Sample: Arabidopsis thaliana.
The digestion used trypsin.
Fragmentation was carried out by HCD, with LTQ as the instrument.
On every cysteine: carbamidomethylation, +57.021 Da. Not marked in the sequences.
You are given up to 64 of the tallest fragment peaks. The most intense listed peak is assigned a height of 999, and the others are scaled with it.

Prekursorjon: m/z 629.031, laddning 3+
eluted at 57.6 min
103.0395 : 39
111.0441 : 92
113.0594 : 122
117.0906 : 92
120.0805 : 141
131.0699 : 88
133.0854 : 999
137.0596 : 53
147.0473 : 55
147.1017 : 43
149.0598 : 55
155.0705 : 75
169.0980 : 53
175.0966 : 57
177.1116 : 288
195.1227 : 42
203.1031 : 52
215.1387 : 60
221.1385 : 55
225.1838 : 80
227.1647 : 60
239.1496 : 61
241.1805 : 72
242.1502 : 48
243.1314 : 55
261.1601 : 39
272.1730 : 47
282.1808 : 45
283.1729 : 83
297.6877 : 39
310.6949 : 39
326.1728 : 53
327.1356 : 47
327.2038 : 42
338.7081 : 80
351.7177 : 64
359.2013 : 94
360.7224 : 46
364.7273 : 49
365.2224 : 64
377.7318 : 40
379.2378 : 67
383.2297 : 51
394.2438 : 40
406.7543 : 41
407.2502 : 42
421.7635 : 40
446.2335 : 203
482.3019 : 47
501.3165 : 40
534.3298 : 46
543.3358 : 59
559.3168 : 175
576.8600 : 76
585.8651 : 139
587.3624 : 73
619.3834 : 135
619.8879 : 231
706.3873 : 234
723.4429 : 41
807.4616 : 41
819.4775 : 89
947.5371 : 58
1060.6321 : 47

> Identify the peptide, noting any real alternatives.
ELTPAITVLQLFLSSPR
Posterior probability: 99%

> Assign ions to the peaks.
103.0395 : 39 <?>
111.0441 : 92 <?>
113.0594 : 122 <?>
117.0906 : 92 <?>
120.0805 : 141 <imm. F>
131.0699 : 88 <?>
133.0854 : 999 <?>
137.0596 : 53 <?>
147.0473 : 55 <?>
147.1017 : 43 <?>
149.0598 : 55 <?>
155.0705 : 75 <?>
169.0980 : 53 <?>
175.0966 : 57 <?>
177.1116 : 288 <?>
195.1227 : 42 <?>
203.1031 : 52 <?>
215.1387 : 60 <a2>
221.1385 : 55 <?>
225.1838 : 80 <?>
227.1647 : 60 <?>
239.1496 : 61 <?>
241.1805 : 72 <?>
242.1502 : 48 <?>
243.1314 : 55 <b2>
261.1601 : 39 <?>
272.1730 : 47 <y2>
282.1808 : 45 <int. PAI>
283.1729 : 83 <?>
297.6877 : 39 <?>
310.6949 : 39 <?>
326.1728 : 53 <b3-H2O>
327.1356 : 47 <?>
327.2038 : 42 <?>
338.7081 : 80 <?>
351.7177 : 64 <?>
359.2013 : 94 <y3>
360.7224 : 46 <?>
364.7273 : 49 <?>
365.2224 : 64 <?>
377.7318 : 40 <?>
379.2378 : 67 <?>
383.2297 : 51 <int. LTPA>
394.2438 : 40 <?>
406.7543 : 41 <?>
407.2502 : 42 <?>
421.7635 : 40 <?>
446.2335 : 203 <y4>
482.3019 : 47 <?>
501.3165 : 40 <?>
534.3298 : 46 <?>
543.3358 : 59 <?>
559.3168 : 175 <y5>
576.8600 : 76 <?>
585.8651 : 139 <?>
587.3624 : 73 <?>
619.3834 : 135 <?>
619.8879 : 231 <?>
706.3873 : 234 <y6>
723.4429 : 41 <?>
807.4616 : 41 <b8-H2O>
819.4775 : 89 <y7>
947.5371 : 58 <y8>
1060.6321 : 47 <y9>

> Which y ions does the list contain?
y2, y3, y4, y5, y6, y7, y8 and y9.